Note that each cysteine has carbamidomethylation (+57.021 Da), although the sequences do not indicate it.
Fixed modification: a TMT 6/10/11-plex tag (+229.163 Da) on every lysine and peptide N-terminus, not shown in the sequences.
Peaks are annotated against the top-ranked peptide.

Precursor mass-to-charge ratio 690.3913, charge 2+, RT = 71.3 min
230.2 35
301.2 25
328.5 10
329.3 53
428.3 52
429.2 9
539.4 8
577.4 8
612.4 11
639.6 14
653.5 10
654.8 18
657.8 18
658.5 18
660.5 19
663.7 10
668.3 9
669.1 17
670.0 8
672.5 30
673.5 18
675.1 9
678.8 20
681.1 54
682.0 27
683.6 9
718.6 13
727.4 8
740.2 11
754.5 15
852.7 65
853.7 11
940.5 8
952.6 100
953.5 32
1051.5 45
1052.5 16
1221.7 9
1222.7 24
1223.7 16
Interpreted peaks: 727.4 y5, 952.6 y7, 1051.5 y8, 329.3 b1, 428.3 b2, 653.5 b4, 754.5 b5, 940.5 b6, 539.4 b7^2+, 301.2 a1, 681.1 precursor-H2O^2+, 429.2 b2 13C, 953.5 y7 13C, 1052.5 y8 13C
Proposed peptide: VVPQTWHQR
Posterior probability: 99%
Mods: only the fixed ones; Elemental formula: C60[13C]4H99N18[15N]O15; Error: +0.6 ppm; Intensity explained: 49%; Species: Homo sapiens; Observed mass: 1378.768 Da; Order not shown by the fragments: P3-Q4, Q8-R9

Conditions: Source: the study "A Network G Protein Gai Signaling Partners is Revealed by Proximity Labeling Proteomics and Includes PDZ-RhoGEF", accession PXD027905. The sample was taken from Homo sapiens. For digestion, trypsin was used. Peptides were fragmented with CID and the spectra were recorded on Orbitrap Fusion. MS2 resolution: low (0.5 m/z tolerance).